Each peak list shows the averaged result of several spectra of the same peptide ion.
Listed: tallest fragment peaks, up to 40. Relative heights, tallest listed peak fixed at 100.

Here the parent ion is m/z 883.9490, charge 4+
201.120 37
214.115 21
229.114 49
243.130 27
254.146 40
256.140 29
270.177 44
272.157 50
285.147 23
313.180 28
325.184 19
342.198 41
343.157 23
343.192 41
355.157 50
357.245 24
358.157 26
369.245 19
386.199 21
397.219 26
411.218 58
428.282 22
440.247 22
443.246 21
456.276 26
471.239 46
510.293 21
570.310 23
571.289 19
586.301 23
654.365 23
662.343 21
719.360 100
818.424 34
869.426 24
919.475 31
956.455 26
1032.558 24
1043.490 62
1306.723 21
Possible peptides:
- GIVVSC[Carbamidomethyl]SAGNSGPGEYTAVNIAPWILTVGASTIDR (prob. 0.60)
- another sequence or form (prob. 0.40)
Peak identities: 254.146 is internal TAV-H2O, 270.177 is b3, 272.157 is internal TAV, 285.147 is internal AVN, 369.245 is b4, 386.199 is y3-NH3, 397.219 is internal PWI, 428.282 is a5, 456.276 is b5, 662.343 is y6, 719.360 is y7, 818.424 is y8, 919.475 is y9, 1032.558 is y10

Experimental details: The sample comes from Zea mays. The technique used to fragment the peptides was CID.